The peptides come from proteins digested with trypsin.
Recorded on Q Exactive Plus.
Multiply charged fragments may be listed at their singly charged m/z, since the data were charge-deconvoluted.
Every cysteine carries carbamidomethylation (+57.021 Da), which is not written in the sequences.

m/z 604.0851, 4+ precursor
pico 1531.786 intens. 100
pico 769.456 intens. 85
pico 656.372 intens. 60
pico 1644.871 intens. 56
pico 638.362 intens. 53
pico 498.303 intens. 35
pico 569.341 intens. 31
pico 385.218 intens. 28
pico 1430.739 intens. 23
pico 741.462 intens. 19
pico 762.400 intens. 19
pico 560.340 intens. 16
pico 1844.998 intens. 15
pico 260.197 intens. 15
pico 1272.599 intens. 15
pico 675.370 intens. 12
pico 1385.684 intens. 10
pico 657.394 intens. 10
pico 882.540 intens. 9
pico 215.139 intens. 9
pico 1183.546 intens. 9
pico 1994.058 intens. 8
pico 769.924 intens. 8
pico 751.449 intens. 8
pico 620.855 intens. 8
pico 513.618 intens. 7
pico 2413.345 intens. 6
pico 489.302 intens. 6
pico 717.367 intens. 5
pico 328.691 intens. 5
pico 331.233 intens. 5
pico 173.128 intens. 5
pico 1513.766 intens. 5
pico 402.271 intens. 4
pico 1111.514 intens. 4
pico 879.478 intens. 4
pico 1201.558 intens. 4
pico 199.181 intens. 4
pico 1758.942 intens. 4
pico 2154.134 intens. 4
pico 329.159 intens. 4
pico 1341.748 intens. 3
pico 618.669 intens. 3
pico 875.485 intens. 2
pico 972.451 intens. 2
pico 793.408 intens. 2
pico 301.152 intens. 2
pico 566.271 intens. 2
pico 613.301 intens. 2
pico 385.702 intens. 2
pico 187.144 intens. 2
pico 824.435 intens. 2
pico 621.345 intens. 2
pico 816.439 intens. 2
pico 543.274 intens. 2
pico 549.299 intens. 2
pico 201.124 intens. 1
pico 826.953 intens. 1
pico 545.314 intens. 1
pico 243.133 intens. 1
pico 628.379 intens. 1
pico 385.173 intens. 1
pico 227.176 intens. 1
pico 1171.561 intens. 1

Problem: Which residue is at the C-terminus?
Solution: Lysine [K].

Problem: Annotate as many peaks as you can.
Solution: 260.197 -> y2+ +IK | 331.233 -> y3+ +A | 402.271 -> y4+ +A | 489.302 -> y5+ +S | 560.340 -> y6+ +A | 675.370 -> y7+ +D | 762.400 -> y8+ +S | 875.485 -> y9+ +I | 1430.739 -> y13+ | 1531.786 -> y14+ +T | 1644.871 -> y15+ +I | 879.478 -> y16++ +L | 1844.998 -> y17+ +S | 385.218 -> b3+ +RID | 498.303 -> b4+ +I | 569.341 -> b5+ +A | 656.372 -> b6+ +S | 328.691 -> b6++ | 769.456 -> b7+ +L | 882.540 -> b8+ +I | 769.924 -> b13++ | 513.618 -> b13+++ | 618.669 -> b16+++ +ISD | 2154.134 -> b20+ | 1513.766 -> y14-H2O+ | 638.362 -> b6-H2O+ | 751.449 -> b7-H2O+ | 1994.058 -> b18-H2O+ | 628.379 -> a6+ | 741.462 -> a7+ | 173.128 -> internal SL-CO | 187.144 -> internal IT-CO | 199.181 -> internal LI-CO | 201.124 -> internal SL | 215.139 -> internal IT | 227.176 -> internal LI | 301.152 -> internal ASAA

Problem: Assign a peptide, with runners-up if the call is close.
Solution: RIDIASLITHRFDISDASAAIK
Reliability: 0.99